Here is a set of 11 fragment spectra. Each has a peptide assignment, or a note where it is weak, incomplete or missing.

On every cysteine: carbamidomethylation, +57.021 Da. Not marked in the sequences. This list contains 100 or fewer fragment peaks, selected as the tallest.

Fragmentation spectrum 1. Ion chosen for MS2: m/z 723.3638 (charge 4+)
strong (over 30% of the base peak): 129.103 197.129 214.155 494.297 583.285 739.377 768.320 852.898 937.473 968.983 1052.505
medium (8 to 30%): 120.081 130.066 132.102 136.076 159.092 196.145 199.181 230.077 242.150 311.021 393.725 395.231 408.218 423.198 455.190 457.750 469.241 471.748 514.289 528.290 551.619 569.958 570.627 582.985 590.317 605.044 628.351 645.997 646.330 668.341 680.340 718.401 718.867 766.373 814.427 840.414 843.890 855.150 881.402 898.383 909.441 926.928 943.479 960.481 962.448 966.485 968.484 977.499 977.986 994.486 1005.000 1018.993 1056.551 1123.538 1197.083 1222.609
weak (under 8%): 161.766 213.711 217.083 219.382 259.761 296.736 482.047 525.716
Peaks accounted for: y5+ (583.285); y7+ +GV (739.377); y8+ +T (840.414); y9+ +P (937.473); y9++ (469.241); y10+ +D (1052.505); y12+ +GI (1222.609); y13++ +H (680.340); y16++ +SEE (852.898); y17++ +I (909.441); y20++ +WEI (1123.538); y21++ +F (1197.083); b2+ +QI (242.150); b17++ (977.499); y16-H2O++ (843.890); b6-NH3+ (628.351); b7-NH3+ (814.427); b8-NH3+ (943.479); b8-H2O++ (471.748); b9-NH3+ (1056.551); b9-H2O++ (528.290); b17-H2O++ (968.484); b17-NH3++ (968.983); a2+ (214.155); prec-H2O++++ (718.867); SE internal (217.083); HGID internal (423.198); imm F (120.081); imm Y (136.076); imm W (159.092)
Candidates:
- QIGAKFWEIISEEHGIDPTGVYRGTS [firm]
Modified residues: none
Calculated mass: 2889.4297 Da
Matched intensity: 50%
From protein: Tubulin beta chain (LOC113494447, A0A7E5VJS6)

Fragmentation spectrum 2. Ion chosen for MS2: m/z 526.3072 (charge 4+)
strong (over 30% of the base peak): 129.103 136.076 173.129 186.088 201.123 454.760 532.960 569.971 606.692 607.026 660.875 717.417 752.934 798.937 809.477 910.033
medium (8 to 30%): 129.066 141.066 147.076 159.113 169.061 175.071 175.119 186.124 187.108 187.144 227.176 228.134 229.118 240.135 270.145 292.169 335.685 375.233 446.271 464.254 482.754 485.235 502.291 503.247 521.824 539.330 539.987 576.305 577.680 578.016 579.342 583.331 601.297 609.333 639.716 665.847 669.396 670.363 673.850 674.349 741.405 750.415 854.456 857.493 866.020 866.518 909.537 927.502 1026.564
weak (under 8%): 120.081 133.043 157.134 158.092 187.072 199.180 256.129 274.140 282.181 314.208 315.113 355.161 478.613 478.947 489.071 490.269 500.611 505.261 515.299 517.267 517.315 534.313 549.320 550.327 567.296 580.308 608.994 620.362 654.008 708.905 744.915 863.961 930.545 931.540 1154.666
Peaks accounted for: y9++ (579.342); y10++ +Y (660.875); y11++ +L (717.417); y11+++ (478.613); y12++ +A (752.934); y12+++ (502.291); y13++ +L (809.477); y13+++ (539.987); y14++ +L (866.020); y14+++ (577.680); y15++ +S (909.537); y15+++ (606.692); y16+++ +V (639.716); b2+ +AN (186.088); b7+ (669.396); y11-NH3++ (708.905); b2-NH3+ (169.061); b4-NH3+ (355.161); a2+ (158.092); SLL internal (314.208); imm Y (136.076); y11+++ 13C (478.947); y14+++ 13C (578.016); y15+++ 13C (607.026); y14++ 13C (866.518); y15++ 13C (910.033)
Candidates:
- ANVSLLALYKEKKERPRS [firm]
Modified residues: none
Calculated mass: 2101.2008 Da
Matched intensity: 41%
From protein: Small ribosomal subunit protein uS12 (LOC113494599, A0A7E5VKI7)

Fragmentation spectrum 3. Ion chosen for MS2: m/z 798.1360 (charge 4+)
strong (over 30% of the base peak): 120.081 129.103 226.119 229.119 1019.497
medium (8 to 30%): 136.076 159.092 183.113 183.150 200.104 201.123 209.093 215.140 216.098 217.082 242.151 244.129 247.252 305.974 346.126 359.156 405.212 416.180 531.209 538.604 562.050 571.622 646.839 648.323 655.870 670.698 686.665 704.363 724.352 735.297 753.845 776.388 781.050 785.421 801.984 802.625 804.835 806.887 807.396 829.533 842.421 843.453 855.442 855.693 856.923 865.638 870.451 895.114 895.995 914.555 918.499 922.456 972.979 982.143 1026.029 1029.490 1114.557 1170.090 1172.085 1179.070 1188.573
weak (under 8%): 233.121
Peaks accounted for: y9+ (1019.497); b2+ +DK (244.129); b3+ +D (359.156); b4+ +G (416.180); b5+ +N(+0.98) (531.209); b7+ +GF (735.297); b15++ (806.887); b19++ (1029.490); b19+++ (686.665); b20+++ +L (724.352); b21++ +G (1114.557); b22++ +E (1179.070); y2-H2O+ (229.119); b2-H2O+ (226.119); TDE internal (346.126); GFIS internal (405.212); imm F (120.081)
Candidates:
- DKDGN(+0.98)GFISAAELRHVMTNLGEKLTDEEV [good]
Modified residues: deamidation on N5
Calculated mass: 3188.5296 Da
Matched intensity: 33%
From protein: Calmodulin isoform X1 (LOC113505800, A0A7E5WVW2)

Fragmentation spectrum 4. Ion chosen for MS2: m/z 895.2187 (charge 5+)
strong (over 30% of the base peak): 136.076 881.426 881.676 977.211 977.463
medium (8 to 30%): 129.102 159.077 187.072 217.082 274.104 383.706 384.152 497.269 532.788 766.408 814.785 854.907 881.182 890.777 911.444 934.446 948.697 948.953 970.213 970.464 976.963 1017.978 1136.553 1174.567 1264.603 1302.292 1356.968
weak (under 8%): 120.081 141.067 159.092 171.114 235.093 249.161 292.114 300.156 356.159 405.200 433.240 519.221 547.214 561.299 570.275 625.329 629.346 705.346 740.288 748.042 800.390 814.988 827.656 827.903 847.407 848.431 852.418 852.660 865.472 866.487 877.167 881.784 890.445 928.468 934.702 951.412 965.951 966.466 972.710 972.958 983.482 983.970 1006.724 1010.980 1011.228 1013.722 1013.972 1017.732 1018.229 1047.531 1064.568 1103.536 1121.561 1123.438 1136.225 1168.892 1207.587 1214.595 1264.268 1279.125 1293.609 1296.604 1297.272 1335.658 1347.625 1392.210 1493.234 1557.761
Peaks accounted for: y2+ +ES (235.093); y3+ +G (292.114); y4+ +I (405.200); y9+ (951.412); b5+ (629.346); b6+ +H (766.408); b6++ (383.706); b7+ +V (865.472); b7++ (433.240); b8++ +Q (497.269); b9+ +A (1064.568); b9++ (532.788); b10++ +G (561.299); b11++ +Q (625.329); b12++ +C (705.346); b15++ +GNQ (854.907); b15+++ (570.275); b16++ +I (911.444); b18++ +GS (983.482); b19++ +K (1047.531); b23+++ (890.445); b30+++ (1136.225); b31+++ +D (1174.567); b34+++ +PN(+0.98)G (1264.268); b35+++ +N (1302.292); y2-H2O+ (217.082); y3-H2O+ (274.104); IGE internal (300.156); PN(+0.98)GN internal (384.152); PN(+0.98)GNY internal (547.214); imm F (120.081); imm Y (136.076); imm W (159.092); b23+++ 13C (890.777); b30+++ 13C (1136.553); b34+++ 13C (1264.603)
Candidates:
- MREIVHVQAGQCGNQIGSKFWEIISDEHGVDPN(+0.98)GNYIGES [tentative]
- MREIVHVQAGQCGNQIGSKFWEIISDEHGVDPNGN(+0.98)YIGES [speculative]
- MREIVHVQAGQCGN(+0.98)QIGSKFWEIISDEHGVDPNGNYIGES [speculative]

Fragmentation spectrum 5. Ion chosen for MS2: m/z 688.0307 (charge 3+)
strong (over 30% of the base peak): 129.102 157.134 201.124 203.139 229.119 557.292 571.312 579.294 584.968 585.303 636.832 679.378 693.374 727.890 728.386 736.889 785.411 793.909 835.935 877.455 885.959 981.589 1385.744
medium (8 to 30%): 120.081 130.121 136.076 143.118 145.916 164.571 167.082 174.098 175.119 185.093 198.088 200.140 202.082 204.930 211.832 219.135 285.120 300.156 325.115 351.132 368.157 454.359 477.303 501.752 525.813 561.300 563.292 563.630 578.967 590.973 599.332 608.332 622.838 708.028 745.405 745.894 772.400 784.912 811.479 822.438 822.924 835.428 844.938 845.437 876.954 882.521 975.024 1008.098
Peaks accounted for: y2+ +IA (203.139); b2+ +DL (229.119); b3+ +A (300.156); b7+ (811.479); b8+ +A (882.521); b9+ +V (981.589); b10++ +C (571.312); b11++ +M (636.832); b12+ +L (1385.744); b12++ (693.374); b13++ +S (736.889); b14++ +N (793.909); b13-H2O++ (727.890); b13-NH3++ (728.386); b14-H2O++ (784.912); b15-H2O++ (835.428); b16-H2O++ (885.959); a2+ (201.124); AK internal (200.140); SN internal (202.082); b14-H2O++ 13C (785.411); b15-H2O++ 13C (835.935)
Candidates:
- DLAKVQRAVCMLSNTTAIA [firm]
Modified residues: only the fixed ones
Calculated mass: 2061.0711 Da
Matched intensity: 46%

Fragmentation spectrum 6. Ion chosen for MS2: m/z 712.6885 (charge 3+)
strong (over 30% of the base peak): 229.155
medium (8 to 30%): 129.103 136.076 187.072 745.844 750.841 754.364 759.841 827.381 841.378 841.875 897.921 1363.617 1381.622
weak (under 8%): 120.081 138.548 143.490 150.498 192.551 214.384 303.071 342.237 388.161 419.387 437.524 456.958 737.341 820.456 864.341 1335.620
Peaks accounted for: y2+ +PL (229.155); y3+ +L (342.237); b2+ +DA (187.072); b11+ (1381.622); b12++ +H (759.841); b13++ +Y (841.378); b14++ +L (897.921); b11-H2O+ (1363.617); b12-H2O++ (750.841); SHY internal (388.161); imm F (120.081); imm Y (136.076); b13++ 13C (841.875)
Candidates:
- DATPFRQWYESHYLLPL [good]
Modified residues: none
Calculated mass: 2135.0476 Da
Matched intensity: 66%

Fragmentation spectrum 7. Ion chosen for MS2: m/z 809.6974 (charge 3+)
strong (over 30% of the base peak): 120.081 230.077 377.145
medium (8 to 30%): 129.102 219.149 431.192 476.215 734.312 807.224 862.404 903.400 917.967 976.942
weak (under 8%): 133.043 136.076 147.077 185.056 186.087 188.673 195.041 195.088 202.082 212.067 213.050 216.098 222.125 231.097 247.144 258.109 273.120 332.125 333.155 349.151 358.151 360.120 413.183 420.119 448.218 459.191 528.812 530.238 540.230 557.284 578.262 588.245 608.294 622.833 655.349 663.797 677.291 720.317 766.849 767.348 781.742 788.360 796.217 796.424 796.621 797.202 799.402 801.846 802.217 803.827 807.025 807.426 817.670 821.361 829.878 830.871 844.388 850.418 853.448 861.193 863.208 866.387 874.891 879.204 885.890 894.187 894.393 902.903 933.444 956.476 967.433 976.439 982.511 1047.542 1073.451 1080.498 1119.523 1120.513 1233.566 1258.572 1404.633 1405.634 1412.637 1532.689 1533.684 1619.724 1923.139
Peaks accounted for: y2+ +GA (147.077); y5+ +YTE (540.230); y6+ +H (677.291); y7+ +G (734.312); y8+ +K (862.404); y9+ +A (933.444); y10+ +W (1119.523); y11+ +N (1233.566); y13+ +GN (1404.633); y15+ +GA (1532.689); y15++ (766.849); y16+ +S (1619.724); y18++ +GQ (902.903); y19++ +F (976.439); b2+ +DN (230.077); b3+ +F (377.145); b4+ +V (476.215); y3-H2O+ (258.109); y8-H2O+ (844.388); y16-NH3++ (801.846); y18-NH3++ (894.393); y19-H2O++ (967.433); b2-H2O+ (212.067); b2-NH3+ (213.050); b3-NH3+ (360.120); b4-NH3+ (459.191); a2+ (202.082); a3+ (349.151); a4+ (448.218); GQ internal (186.087); GH internal (195.088); QS internal (216.098); FV-CO internal (219.149); TE internal (231.097); FV internal (247.144); GQS internal (273.120); FGQ internal (333.155); GHY internal (358.151); imm F (120.081); imm Y (136.076); y15++ 13C (767.348); y18++ 13C (903.400); y19++ 13C (976.942); y13+ 13C (1405.634); y15+ 13C (1533.684)
Candidates:
- DNFVFGQSGAGNNWAKGHYTEGA [firm]
Modified residues: none
Calculated mass: 2426.0676 Da
Matched intensity: 67%

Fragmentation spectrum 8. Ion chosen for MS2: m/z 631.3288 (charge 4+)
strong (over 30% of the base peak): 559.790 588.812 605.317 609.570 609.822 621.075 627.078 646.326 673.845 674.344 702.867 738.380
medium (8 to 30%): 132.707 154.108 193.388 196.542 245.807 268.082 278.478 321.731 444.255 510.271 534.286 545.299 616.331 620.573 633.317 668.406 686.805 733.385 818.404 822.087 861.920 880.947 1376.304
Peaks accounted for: y11++ (588.812); y12++ +D (646.326); y13++ +L (702.867); y15++ +CA (818.404); y16++ +S (861.920); b8++ (444.255); b10++ +CA (559.790); b11++ +L (616.331); b12++ +D (673.845); y5-NH3+ (633.317); prec-NH3++++ (627.078); TRMR internal (545.299); b12++ 13C (674.344)
Candidates:
- RRLTSSVSCALDEAAAALTRMRS [good]
Modified residues: only the fixed ones
Calculated mass: 2521.2853 Da
Matched intensity: 43%
From protein: Ankyrin repeat domain-containing protein 17 isoform X1 (LOC113496677, A0A7E5VUF2)

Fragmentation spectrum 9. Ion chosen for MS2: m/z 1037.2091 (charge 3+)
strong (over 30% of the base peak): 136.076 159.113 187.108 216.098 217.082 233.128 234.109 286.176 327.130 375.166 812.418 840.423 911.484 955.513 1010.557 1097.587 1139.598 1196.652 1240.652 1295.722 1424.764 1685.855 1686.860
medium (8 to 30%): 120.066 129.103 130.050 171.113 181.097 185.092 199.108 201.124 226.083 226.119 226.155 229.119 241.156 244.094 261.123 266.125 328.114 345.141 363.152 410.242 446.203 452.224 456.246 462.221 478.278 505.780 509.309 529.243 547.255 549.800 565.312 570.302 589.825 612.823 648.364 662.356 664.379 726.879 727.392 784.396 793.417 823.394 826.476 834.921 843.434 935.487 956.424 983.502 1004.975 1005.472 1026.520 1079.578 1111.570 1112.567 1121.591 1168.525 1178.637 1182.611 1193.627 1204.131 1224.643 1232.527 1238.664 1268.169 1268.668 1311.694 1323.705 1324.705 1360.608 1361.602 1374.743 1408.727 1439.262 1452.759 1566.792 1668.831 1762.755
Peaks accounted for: y1+ +T (120.066); y2+ +N (234.109); y3+ +E (363.152); y4+ +V (462.221); y7+ +HQL (840.423); y9+ +SV (1026.520); y10+ +L (1139.598); y10++ (570.302); y11+ +T (1240.652); y12+ +A (1311.694); y15+ +PYN (1685.855); y15++ (843.434); b2+ +SV (187.108); b3+ +V (286.176); b11+ (1097.587); b12+ +V (1196.652); b13+ +V (1295.722); b13++ (648.364); b14+ +E (1424.764); b18++ (935.487); b23++ (1204.131); b24++ +Q (1268.169); b25++ +L (1324.705); y2-H2O+ (216.098); y2-NH3+ (217.082); y3-H2O+ (345.141); y7-NH3+ (823.394); y10-H2O+ (1121.591); y15-NH3+ (1668.831); y15-NH3++ (834.921); b11-H2O+ (1079.578); b12-H2O+ (1178.637); b12-H2O++ (589.825); a2+ (159.113); PS internal (185.092); TV internal (201.124); EN-H2O internal (226.083); PK internal (226.155); VE internal (229.119); PY-CO internal (233.128); EN internal (244.094); PY internal (261.123); HQ internal (266.125); PYN internal (375.166); PSPK internal (410.242); PYNA internal (446.203); SVHQ internal (452.224); LVEN internal (456.246); VHQL internal (478.278); PSPKV internal (509.309); PYNAT internal (547.255); imm Y (136.076); b24++ 13C (1268.668); y15+ 13C (1686.860)
Candidates:
- SVVPSPKVSDTVVEPYNATLSVHQLVENT [firm]
Modified residues: none
Calculated mass: 3108.5979 Da
Matched intensity: 64%

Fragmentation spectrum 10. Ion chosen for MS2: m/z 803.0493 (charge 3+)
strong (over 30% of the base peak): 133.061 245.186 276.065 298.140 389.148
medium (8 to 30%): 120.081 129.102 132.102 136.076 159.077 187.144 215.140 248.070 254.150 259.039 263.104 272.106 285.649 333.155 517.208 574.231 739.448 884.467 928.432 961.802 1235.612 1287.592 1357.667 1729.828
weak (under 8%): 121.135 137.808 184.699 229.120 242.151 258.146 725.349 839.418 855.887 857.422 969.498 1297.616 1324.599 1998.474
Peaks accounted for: y1+ +L (132.102); y2+ +L (245.186); b2+ +DC (276.065); b3+ +L (389.148); b4+ +Q (517.208); b5+ +G (574.231); b11+ (1287.592); b19-H2O++ (928.432); a2+ (248.070); GT internal (159.077); LT-CO internal (187.144); LT internal (215.140); LQ internal (242.151); SLG internal (258.146); QGF internal (333.155); imm F (120.081)
Candidates:
- DCLQGFQLTHSLGGGTGSGMGTLL [good]
Modified residues: only the fixed ones
Calculated mass: 2406.1308 Da
Matched intensity: 53%

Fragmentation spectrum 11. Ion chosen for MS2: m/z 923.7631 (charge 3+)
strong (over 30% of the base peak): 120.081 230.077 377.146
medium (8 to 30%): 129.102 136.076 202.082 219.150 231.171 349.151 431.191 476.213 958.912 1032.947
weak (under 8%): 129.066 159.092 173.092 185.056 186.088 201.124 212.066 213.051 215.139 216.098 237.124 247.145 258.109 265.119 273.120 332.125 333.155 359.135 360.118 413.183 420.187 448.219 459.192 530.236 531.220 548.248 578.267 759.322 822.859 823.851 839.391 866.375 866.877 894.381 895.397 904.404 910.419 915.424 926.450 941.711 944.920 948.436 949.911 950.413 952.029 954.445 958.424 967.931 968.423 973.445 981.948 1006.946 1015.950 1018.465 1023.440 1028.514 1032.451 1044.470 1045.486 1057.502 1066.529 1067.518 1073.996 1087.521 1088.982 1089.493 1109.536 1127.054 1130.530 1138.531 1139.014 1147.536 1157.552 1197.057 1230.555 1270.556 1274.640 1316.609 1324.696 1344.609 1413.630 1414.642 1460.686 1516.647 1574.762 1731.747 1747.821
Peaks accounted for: y2+ +LV (231.171); y12+ (1274.640); y14+ +NW (1574.762); y20++ (1045.486); y21++ +G (1073.996); y22++ +F (1147.536); y23++ +V (1197.057); b2+ +DN (230.077); b3+ +F (377.146); b4+ +V (476.213); b8+ (895.397); b10+ +GA (1023.440); b18++ (944.920); y10-H2O+ (1057.502); y22-H2O++ (1138.531); y22-NH3++ (1139.014); b2-H2O+ (212.066); b2-NH3+ (213.051); b3-H2O+ (359.135); b3-NH3+ (360.118); b4-NH3+ (459.192); a2+ (202.082); a3+ (349.151); a4+ (448.219); GA internal (129.066); GQ internal (186.088); QS internal (216.098); FV-CO internal (219.150); YT-CO internal (237.124); FV internal (247.145); EGA internal (258.109); YT internal (265.119); GQS internal (273.120); FGQ internal (333.155); FGQS internal (420.187); HYTE internal (531.220); imm F (120.081); imm Y (136.076); imm W (159.092)
Candidates:
- DNFVFGQSGAGN(+0.98)NWAKGHYTEGAELV [fair]
- DNFVFGQSGAGNN(+0.98)WAKGHYTEGAELV [speculative]

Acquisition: The biological material was derived from Trichoplusia ni. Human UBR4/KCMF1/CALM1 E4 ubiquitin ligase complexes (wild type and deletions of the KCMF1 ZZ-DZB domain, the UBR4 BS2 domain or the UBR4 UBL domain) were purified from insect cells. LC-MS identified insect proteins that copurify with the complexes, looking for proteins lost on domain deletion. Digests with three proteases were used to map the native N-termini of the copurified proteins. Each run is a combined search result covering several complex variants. The sample: strain: High Five cells; material: purified recombinant human UBR4/KCMF1/CALM1 complex with copurified insect proteins; extract: HisTrap affinity and size-exclusion purification. Cleavage enzyme: Asp-N. Tandem mass spectra were obtained on Orbitrap Exploris 480 by means of HCD fragmentation.